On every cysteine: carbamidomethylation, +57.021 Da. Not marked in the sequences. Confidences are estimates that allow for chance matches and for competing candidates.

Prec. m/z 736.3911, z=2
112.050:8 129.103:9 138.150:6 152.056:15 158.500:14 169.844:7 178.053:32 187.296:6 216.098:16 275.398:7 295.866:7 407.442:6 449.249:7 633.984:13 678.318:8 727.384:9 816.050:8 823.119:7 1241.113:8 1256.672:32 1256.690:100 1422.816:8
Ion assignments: 129.10 = y1-H2O | 216.10 = b2 | 727.38 = prec-H2O²⁺ | 1256.69 = y12
Possible identities:
* SQPEVNDAITKAAK, probability 60%
* none of these, probability 40%

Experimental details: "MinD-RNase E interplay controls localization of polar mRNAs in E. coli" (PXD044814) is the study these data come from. Material from Escherichia coli was analysed. Sample details: strain: chi1488 (minicell-producing); material: minicells (cell poles); extract: anti-GFP pull-down of MS2-GFP-bound RNA, on-bead tryptic digest. Enzyme used for proteolysis: trypsin. Instrument of acquisition: Q Exactive Plus. Multiply charged fragments may be listed at their singly charged m/z, since the data were charge-deconvoluted.